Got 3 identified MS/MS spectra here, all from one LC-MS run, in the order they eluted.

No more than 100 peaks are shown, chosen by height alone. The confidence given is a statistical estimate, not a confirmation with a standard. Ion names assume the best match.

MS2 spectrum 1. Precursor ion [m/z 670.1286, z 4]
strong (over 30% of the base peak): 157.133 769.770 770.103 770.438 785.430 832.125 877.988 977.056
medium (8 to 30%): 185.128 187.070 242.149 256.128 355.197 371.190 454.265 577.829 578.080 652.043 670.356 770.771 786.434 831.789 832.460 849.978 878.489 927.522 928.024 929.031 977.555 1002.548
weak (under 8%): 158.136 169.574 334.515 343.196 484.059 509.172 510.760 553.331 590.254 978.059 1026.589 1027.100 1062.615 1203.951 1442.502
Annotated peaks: 157.133 (a2), 158.136 (a2 iso1), 185.128 (b2), 187.070 (internal-GE), 242.149 (b3), 256.128 (internal-PSA), 343.196 (a4), 355.197 (internal-PSAV), 371.190 (b4), 454.265 (internal-PSAVV), 553.331 (internal-PSAVVV), 577.829 (y13-H2O^2+), 769.770 (y26^3+), 770.103 (y26^3+ iso1), 770.438 (y26^3+ iso2), 770.771 (y26^3+ iso3), 785.430 (y18^2+), 831.789 (y28^3+), 832.125 (y28^3+ iso1), 832.460 (y28^3+ iso2), 877.988 (y20^2+), 878.489 (y20^2+ iso1), 927.522 (y21^2+), 928.024 (y21^2+ iso1), 977.056 (y22^2+), 977.555 (y22^2+ iso1), 978.059 (y22^2+ iso2), 1002.548 (y11), 1026.589 (y23^2+), 1027.100 (y23^2+ iso1)
Putative IDs: {"ALGEPSAVVVGKPGTAAGLTDGLKAAGAAK": "probable, 90%"}
PTMs: none | Protein match: Electron transfer flavoprotein alpha-subunit (etfA, I7FZT6) | Neutral mass: 2676.485 Da | Order not fixed by the main ion series: A1-L2, P5-A7, G11-K12, P13-L19, T20-K30

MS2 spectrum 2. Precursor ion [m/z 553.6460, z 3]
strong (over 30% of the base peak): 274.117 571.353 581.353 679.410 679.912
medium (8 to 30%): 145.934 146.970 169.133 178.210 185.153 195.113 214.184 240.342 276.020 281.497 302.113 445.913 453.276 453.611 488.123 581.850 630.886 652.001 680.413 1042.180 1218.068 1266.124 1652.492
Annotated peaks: 274.117 (a2), 302.113 (b2), 453.276 (y12^3+), 453.611 (y12^3+ iso1), 571.353 (y5), 581.353 (y10^2+), 581.850 (y10^2+ iso1), 630.886 (y11^2+), 679.410 (y12^2+), 679.912 (y12^2+ iso1), 680.413 (y12^2+ iso2)
Putative IDs: {"DWPVLTFTKPVSLR": "probable, 90%"}
PTMs: none | Neutral mass: 1657.916 Da | Order not fixed by the main ion series: D1-W2, L5-K9, P10-R14

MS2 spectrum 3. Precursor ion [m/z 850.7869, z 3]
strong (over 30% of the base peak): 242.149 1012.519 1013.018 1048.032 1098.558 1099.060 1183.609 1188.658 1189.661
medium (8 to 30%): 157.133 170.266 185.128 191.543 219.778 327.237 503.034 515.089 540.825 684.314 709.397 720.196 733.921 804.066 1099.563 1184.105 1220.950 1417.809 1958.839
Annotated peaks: 157.133 (a2), 185.128 (b2), 242.149 (b3), 709.397 (y12^2+), 1012.519 (y18^2+), 1013.018 (y18^2+ iso1), 1048.032 (y19^2+), 1098.558 (y20^2+), 1099.060 (y20^2+ iso1), 1099.563 (y20^2+ iso2), 1183.609 (y22^2+), 1184.105 (y22^2+ iso1), 1188.658 (y10), 1189.661 (y10 iso1), 1417.809 (y12)
Putative IDs: {"IAGLTAGGDDYVTKPFSLEEVVLR": "probable, 90%"}
PTMs: none | Neutral mass: 2549.339 Da | Order not fixed by the main ion series: I1-A2, G7-V12, T13-K14, P15-R24

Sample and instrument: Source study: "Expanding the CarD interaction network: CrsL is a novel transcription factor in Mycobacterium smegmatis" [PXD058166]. The sample was prepared from Mycolicibacterium smegmatis. FLAG pull-downs were used to find interaction partners of the essential transcription factor CarD and of ApeB in Mycobacterium smegmatis. Eluates from CarD-FLAG, ApeB-FLAG and untagged wild-type strains were analysed at exponential and stationary growth phase, one run each. Recorded for this sample: material: cells; genotype: wild type (untagged); time: stationary phase (24 h); medium: Middlebrook 7H9 with 0.2% glycerol and 0.05% Tween 80; extract: anti-FLAG immunoprecipitation eluate. Cleavage enzyme: trypsin. Run on Orbitrap Fusion Lumos, fragmented with HCD.